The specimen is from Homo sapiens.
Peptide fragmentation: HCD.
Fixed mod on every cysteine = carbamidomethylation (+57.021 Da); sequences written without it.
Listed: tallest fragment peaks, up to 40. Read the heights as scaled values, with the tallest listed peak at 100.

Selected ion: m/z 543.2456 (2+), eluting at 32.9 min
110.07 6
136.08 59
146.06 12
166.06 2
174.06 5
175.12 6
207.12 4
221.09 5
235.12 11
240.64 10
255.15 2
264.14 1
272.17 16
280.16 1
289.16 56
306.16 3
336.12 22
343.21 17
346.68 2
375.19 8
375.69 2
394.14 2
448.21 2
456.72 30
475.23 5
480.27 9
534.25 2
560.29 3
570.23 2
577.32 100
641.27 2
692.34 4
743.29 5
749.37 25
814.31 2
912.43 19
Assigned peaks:
y1: 175.12
y2: 272.17
y3: 343.21
y4: 480.27
y4++: 240.64
y5: 577.32
y5++: 289.16
y6: 692.34
y6++: 346.68
y7: 749.37
y7++: 375.19
y8: 912.43
y8++: 456.72
b1: 174.06
b3: 394.14
b6: 743.29
b7: 814.31
y2-NH3: 255.15
y5-NH3: 560.29
y8-NH3++: 448.21
a1: 146.06
prec-H2O++: 534.25
internal PH-CO: 207.12
internal YG: 221.09
internal PH: 235.12
internal PHA: 306.16
internal YGD: 336.12
Imm-H: 110.07
Imm-Y: 136.08
Candidates, best first:
1. (ac)-MYGDPHAPR | 99%
Mods: acetylation on the N-terminus | Share of listed intensity explained: 97% | Backbone bonds with an ion: 8 of 8 | Taxon: Homo sapiens | Residues whose order the peaks leave open: none